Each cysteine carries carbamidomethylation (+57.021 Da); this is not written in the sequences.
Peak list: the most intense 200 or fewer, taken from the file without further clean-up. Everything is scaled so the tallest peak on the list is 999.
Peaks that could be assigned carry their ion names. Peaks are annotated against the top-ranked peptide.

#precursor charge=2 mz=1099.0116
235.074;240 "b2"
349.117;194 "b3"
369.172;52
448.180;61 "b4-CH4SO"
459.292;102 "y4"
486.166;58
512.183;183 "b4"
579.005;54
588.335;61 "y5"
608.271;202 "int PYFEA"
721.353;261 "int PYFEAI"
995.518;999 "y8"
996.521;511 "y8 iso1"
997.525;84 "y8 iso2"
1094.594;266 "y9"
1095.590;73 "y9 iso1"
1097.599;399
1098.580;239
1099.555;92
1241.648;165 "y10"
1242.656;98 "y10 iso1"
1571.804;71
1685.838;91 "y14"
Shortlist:
#1 M[Oxidation]SNYDTDLFVPYFEAIQK (0.90)
Modifications: oxidation on M1; Formula: C101H145N21O32S; Theoretical neutral mass: 2196.0085 Da; Mass error: +0.1 ppm; Intensity explained: 79%; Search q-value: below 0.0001; From protein: Alanine--tRNA ligase, cytoplasmic (AARS1, P49588)

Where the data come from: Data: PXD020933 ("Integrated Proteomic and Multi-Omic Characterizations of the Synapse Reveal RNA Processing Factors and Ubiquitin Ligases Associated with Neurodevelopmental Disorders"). Organisms in this study: Homo sapiens and Mus musculus. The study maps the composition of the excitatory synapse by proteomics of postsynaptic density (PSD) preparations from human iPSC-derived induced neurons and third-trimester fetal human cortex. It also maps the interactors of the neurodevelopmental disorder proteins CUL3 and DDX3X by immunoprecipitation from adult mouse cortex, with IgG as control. The sample: strain: hiPSC-derived induced neurons; material: induced neurons; time: 3 weeks; extract: postsynaptic density fraction. The protease used was trypsin. Fragment spectra were generated by HCD and measured on Q Exactive.